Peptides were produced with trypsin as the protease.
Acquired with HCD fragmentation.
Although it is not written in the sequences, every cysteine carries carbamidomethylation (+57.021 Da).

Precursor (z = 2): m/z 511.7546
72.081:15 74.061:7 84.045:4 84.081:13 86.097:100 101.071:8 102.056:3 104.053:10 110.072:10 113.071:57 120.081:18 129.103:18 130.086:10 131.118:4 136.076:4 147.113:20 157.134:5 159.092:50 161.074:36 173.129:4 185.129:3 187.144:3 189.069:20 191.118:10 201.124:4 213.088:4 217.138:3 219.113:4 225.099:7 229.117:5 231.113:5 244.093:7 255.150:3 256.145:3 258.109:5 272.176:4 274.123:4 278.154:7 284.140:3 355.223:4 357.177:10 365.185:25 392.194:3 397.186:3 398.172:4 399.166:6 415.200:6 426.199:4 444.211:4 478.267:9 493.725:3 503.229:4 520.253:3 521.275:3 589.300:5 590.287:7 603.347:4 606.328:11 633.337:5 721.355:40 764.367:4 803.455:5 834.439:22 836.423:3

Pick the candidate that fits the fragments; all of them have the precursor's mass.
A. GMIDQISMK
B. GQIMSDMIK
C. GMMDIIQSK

Final answer: A, GMIDQISMK.

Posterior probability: 99%
Peaks accounted for:
84.045	immonium Q-NH3
84.081	immonium K-NH3
86.097	immonium L/I
101.071	immonium Q
104.053	immonium M
129.103	y1-H2O
130.086	y1-NH3
147.113	y1
161.074	a2
173.129	IS-CO internal
189.069	b2
201.124	IS internal
229.117	ID internal
244.093	DQ internal
278.154	y2
284.140	b3-H2O
357.177	IDQ internal
365.185	y3
399.166	b4-H2O
444.211	DQIS internal
478.267	y4
589.300	y5-NH3
606.328	y5
721.355	y6
834.439	y7